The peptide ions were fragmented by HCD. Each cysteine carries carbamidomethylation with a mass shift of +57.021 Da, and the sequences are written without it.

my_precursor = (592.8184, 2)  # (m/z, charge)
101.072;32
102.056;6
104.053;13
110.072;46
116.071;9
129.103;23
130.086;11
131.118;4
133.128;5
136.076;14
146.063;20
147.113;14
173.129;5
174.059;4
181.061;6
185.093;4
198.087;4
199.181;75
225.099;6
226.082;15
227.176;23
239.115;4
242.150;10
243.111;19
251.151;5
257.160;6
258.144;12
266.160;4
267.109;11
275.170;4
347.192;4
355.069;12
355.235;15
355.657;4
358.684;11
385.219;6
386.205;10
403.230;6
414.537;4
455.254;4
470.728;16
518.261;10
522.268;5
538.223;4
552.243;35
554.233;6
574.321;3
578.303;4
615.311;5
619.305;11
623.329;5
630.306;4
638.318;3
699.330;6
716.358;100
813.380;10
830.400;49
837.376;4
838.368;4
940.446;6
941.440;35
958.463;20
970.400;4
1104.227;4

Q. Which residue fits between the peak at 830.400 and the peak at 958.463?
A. For a gap of 128.063, the match is glutamine (Q), with residue mass 128.059.

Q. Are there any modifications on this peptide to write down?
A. No, none.

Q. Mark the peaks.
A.
101.072: Imm-Q
129.103: y1-18
130.086: y1-17
147.113: y1
199.181: a2
227.176: b2
242.150: IQ internal
243.111: QN internal
257.160: y2-18
258.144: y2-17
275.170: y2
355.235: b3
358.684: y6^2
385.219: y3-18
386.205: y3-17
403.230: y3
470.728: y8-18^2
518.261: y4
619.305: y5
699.330: y6-17
716.358: y6
813.380: y7-17
830.400: y7
940.446: y8-18
941.440: y8-17
958.463: y8

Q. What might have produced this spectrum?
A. IIQNPTDQQK, 0.99

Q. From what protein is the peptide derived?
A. Proliferation-associated protein 2G4 (PA2G4, Q9UQ80), residues 201 to 210.